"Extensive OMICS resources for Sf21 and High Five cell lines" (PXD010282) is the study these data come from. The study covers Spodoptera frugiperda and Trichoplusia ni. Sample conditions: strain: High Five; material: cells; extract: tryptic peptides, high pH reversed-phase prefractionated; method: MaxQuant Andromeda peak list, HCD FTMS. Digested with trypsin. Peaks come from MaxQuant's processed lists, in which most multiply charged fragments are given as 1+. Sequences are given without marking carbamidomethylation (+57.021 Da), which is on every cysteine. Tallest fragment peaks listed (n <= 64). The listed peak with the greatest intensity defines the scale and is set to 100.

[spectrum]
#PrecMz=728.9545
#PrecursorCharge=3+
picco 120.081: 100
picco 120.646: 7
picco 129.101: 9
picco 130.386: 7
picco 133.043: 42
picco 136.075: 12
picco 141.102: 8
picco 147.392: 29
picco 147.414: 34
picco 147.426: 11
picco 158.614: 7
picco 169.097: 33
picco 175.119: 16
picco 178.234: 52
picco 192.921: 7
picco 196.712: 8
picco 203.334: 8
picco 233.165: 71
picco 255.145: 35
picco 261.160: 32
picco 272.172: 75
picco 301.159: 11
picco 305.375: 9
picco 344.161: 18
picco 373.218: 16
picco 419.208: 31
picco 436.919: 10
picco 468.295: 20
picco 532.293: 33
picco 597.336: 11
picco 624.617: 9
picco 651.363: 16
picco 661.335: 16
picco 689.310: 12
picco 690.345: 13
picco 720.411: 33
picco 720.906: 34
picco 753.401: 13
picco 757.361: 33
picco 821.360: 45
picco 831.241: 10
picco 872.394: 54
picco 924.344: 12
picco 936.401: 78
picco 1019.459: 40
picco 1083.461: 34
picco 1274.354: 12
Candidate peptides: {"FLTGDTM[+15.9949]CCFDCELM[+15.9949]PR": "99%"}
Formula: C89H137N23O31S5 | Calculated monoisotopic mass: 2183.8454 Da | Mass error: -1.7 ppm | Cleavages seen: 9 of 16 | Stretches of unproven order: F1-L2, T3-C9
Assignments: [(120.08, "immonium F"), (133.04, "immonium C(cam)"), (175.12, "y1"), (233.17, "a2"), (255.15, "y2-NH3"), (261.16, "b2"), (272.17, "y2"), (419.21, "y3"), (468.30, "y4-CH4SO"), (532.29, "y4"), (597.34, "y5-CH4SO"), (661.34, "y5"), (821.36, "y6"), (872.39, "y7-CH4SO"), (936.40, "y7"), (1019.46, "y8-CH4SO"), (1083.46, "y8")]